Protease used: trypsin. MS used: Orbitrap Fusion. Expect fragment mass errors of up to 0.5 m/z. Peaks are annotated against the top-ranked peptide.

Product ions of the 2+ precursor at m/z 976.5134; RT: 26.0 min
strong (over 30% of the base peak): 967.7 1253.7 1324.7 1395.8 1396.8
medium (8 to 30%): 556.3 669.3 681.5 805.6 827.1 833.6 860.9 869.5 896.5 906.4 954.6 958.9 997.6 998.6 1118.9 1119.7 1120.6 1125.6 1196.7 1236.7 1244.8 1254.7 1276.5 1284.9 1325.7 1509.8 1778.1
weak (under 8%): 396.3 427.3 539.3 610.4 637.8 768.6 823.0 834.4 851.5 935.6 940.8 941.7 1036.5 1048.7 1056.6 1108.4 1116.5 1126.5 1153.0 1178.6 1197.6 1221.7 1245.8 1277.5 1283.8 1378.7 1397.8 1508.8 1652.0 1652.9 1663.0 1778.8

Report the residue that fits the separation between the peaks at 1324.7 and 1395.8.
The gap amounts to 71.1; the matching residue is alanine (A) at residue mass 71.0.

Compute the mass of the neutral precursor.
1951.012 Da; that is (m/z − 1.00728) times 2.

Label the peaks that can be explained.
556.3 y_4; 669.3 y_5; 768.6 y_6; 896.5 y_7; 997.6 y_8; 1125.6 y_9; 1196.7 y_10; 1253.7 y_11; 1324.7 y_12; 1395.8 y_13; 805.6 y_15++; 869.5 y_16++; 1056.6 b_11; 1283.8 b_13; 1663.0 b_16; 1778.1 b_17; 1178.6 y_10-H2O; 1236.7 y_11-NH3; 610.4 b_6-H2O; 681.5 b_7-H2O; 967.7 parent-H2O++; 998.6 y_8 iso1; 1126.5 y_9 iso1; 1197.6 y_10 iso1; 1254.7 y_11 iso1; 1325.7 y_12 iso1

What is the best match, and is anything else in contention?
{"TLQTIAAGAQTQVIEHDR": "99%"}